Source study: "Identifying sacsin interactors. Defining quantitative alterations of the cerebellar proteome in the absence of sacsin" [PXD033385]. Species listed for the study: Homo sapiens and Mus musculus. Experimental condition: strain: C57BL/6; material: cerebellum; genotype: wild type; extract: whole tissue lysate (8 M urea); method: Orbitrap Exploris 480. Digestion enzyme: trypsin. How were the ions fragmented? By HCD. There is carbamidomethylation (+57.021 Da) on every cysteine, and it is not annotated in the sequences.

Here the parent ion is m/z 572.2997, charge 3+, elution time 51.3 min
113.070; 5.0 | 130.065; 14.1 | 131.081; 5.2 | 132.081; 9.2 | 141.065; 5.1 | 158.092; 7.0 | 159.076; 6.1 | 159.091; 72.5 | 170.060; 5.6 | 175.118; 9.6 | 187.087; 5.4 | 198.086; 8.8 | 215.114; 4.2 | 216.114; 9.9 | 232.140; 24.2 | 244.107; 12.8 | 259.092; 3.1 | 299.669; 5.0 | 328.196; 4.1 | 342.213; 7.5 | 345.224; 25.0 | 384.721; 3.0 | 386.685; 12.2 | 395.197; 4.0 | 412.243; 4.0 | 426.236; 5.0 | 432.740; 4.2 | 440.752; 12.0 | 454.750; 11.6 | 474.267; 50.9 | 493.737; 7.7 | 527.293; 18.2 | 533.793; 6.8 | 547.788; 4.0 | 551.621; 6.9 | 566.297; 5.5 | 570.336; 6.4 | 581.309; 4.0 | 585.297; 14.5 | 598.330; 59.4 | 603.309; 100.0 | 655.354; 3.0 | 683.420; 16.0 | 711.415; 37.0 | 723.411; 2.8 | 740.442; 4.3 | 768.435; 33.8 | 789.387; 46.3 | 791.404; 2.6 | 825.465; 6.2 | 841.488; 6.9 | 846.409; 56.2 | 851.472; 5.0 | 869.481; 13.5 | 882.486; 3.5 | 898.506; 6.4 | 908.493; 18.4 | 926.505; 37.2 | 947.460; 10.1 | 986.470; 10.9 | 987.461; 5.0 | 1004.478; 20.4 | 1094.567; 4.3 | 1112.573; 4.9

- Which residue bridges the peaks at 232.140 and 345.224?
  They sit 113.084 apart, and that matches leucine or isoleucine (L/I) (residue mass 113.084).

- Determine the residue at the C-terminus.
  R, that is, arginine.

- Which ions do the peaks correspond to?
  y1 +R 175.118, y2 +G 232.140, y3 +L 345.224, y4 +E 474.267, y5 +E 603.309, y6 +W 789.387, y6^2 395.197, y7 +G 846.409, y8 +T 947.460, y9 +G 1004.478, b4 527.293, b5 +A 598.330, b5^2 299.669, b6 +L 711.415, b7 +G 768.435, b7^2 384.721, b8 +T 869.481, b9 +G 926.505, b10 +W 1112.573, y1-NH3 158.092, y2-NH3 215.114, y3-NH3 328.196, y5-H2O 585.297, y6-NH3^2 386.685, y9-H2O 986.470, y9-NH3 987.461, y9-H2O^2 493.737, b5-NH3 581.309, b8-H2O 851.472, b8-H2O^2 426.236, b9-H2O 908.493, b9-H2O^2 454.750, b10-H2O 1094.567, b10-H2O^2 547.788, a5 570.336, a6 683.420, a7 740.442, a8 841.488, a9 898.506, precursor-H2O^3 566.297, GT-CO internal 131.081, GT-H2O internal 141.065, GT internal 159.076, GW-CO internal 216.114, GW internal 244.107, EE internal 259.092, W immonium 159.091

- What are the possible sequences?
  QRLEALGTGWEELGR 99%

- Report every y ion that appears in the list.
  y1, y2, y3, y4, y5, y6, y7, y8 and y9.

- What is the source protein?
  Spectrin beta chain, non-erythrocytic 2 (SPTBN2, O15020, Homo sapiens), residues 1145 to 1159 (shared; other genes: 1).